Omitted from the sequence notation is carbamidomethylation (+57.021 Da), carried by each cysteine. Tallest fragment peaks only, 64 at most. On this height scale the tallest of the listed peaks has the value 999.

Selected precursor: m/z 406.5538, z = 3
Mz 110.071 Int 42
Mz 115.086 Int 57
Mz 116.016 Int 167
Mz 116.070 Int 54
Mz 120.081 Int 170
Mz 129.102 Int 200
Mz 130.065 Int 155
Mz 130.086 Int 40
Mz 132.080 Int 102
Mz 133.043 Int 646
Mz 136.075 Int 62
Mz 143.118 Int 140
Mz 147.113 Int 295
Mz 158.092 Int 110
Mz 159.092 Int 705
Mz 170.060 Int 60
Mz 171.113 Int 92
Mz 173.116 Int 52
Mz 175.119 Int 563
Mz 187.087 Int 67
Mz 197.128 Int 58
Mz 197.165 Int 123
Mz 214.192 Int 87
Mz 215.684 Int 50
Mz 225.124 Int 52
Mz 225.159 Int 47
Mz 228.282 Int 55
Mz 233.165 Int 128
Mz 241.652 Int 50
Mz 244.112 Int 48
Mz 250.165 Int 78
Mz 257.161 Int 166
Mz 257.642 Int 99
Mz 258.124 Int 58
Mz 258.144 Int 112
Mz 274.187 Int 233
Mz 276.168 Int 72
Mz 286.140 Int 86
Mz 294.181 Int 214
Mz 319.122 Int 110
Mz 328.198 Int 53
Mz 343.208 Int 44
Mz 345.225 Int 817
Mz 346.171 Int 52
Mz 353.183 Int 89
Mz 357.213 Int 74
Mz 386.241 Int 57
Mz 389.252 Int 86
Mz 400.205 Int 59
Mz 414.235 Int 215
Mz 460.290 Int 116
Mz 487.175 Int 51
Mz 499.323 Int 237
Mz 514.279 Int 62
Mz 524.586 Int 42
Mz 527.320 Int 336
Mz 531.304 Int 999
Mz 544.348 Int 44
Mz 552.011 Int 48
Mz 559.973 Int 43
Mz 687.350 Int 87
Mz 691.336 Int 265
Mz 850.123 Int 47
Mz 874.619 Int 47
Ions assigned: 531.304 = y(4), 345.225 = y(3), 159.092 = imm. W, 133.043 = imm. C(cam), 175.119 = y(1), 527.320 = b(5), 691.336 = y(5), 499.323 = a(5), 274.187 = y(2), 414.235 = b(4), 257.161 = y(2)-NH3, 143.118 = int. GI-CO, 158.092 = y(1)-NH3, 257.642 = y(4)-NH3++, 171.113 = int. GI, 214.192 = a(2), 687.350 = b(6), 286.140 = int. LDG, 357.213 = b(3), 514.279 = y(4)-NH3, 258.124 = int. WA, 386.241 = a(4), 328.198 = y(3)-NH3, 173.116 = y(3)++, 346.171 = y(5)++, 225.159 = b(2)-NH3
Call: KLDGICWAVR (0.99)
Theoretical neutral mass: 1216.6387 Da
Precursor mass error: +0.7 ppm
Explained intensity: 66%
Bonds covered: 7 of 9
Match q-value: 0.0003
Observed mass: 1216.640 Da
Order not shown by the fragments: K1-D3

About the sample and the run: Proteolysis was carried out with trypsin. MS used: Q Exactive.